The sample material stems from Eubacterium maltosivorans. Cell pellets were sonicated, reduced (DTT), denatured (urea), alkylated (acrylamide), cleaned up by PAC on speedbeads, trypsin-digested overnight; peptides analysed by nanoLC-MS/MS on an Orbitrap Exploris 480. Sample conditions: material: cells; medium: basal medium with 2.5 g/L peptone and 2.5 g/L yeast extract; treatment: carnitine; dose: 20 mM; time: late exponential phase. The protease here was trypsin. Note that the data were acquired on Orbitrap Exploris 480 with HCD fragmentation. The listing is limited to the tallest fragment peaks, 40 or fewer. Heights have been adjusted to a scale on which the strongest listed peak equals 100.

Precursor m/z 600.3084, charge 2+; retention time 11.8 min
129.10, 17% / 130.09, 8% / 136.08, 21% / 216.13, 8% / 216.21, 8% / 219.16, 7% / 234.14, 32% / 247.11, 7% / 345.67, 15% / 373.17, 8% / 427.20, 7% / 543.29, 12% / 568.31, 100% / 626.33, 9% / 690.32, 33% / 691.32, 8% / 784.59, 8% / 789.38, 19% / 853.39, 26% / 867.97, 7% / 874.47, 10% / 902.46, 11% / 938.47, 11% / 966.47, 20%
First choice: TRDVAM[+15.9949]YISK 90%
Modified residues: oxidation on M6; Elemental formula: C51H86N14O17S; Bond coverage: 4 of 9; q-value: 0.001; Protein: Glutamate decarboxylase (CPZ25_017700, A0A4P9CDW7); Protein's organism: Eubacterium maltosivorans; Neutral mass: 1198.602 Da
Interpreted peaks:
129.10, 17% y1-H2O / 130.09, 8% y1-NH3 / 136.08, 21% imm Y / 216.13, 8% y2-H2O / 216.21, 8% ? / 219.16, 7% ? / 234.14, 32% y2 / 247.11, 7% ? / 345.67, 15% b6^2 / 373.17, 8% ? / 427.20, 7% b7^2 / 543.29, 12% b5 / 568.31, 100% precursor-CH4SO^2 / 626.33, 9% b6-CH4SO / 690.32, 33% b6 / 691.32, 8% ? / 784.59, 8% ? / 789.38, 19% b7-CH4SO / 853.39, 26% b7 / 867.97, 7% ? / 874.47, 10% ? / 902.46, 11% ? / 938.47, 11% a8 / 966.47, 20% b8